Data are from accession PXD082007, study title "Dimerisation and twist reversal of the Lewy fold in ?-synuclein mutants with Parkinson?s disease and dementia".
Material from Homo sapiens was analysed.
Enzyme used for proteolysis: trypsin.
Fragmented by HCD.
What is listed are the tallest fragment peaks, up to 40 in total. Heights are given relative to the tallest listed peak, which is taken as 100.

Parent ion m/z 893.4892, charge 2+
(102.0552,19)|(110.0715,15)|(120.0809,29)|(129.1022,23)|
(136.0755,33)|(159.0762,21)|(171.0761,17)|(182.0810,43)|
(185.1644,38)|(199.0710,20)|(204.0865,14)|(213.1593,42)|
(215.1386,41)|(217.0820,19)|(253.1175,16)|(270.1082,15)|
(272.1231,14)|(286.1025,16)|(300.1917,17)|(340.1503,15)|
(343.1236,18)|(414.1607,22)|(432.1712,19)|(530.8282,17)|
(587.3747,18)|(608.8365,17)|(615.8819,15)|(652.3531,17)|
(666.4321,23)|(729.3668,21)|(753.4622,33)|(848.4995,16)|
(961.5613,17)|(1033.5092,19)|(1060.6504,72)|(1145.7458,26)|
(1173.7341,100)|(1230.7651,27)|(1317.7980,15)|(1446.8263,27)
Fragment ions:
ion	m/z
b11	1173.7341
b10	1060.6504
y1	182.0810
b2	213.1593
a2	185.1644
Y immonium	136.0755
b7	753.4622
b14	1446.8263
b12	1230.7651
a11	1145.7458
b6	666.4321
int(SA)	159.0762
int(SE-H2O)	199.0710
E immonium	102.0552
int(SE)	217.0820
b11++	587.3747
b3	300.1917
b10++	530.8282
y2	253.1175
y3	340.1503
b12++	615.8819
b13	1317.7980
Best match: VLSPLRSPPLIGSESAY
How sure: firm
Competing matches: none in contention
Modified residues: none
Chemical formula: C81H132N20O25
Mass error: -1.9 ppm
Matched intensity: 65%
Bonds covered: 11 of 16
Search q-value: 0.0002
Protein: Microtubule-associated protein 1B (MAP1B, P46821)
Protein positions: 1394-1410
Organism: Homo sapiens
Measured neutral mass: 1784.964 Da
Termini: one end was not made by the enzyme
Residues the ladder does not order: V1-L2, P4-R6, P8-L10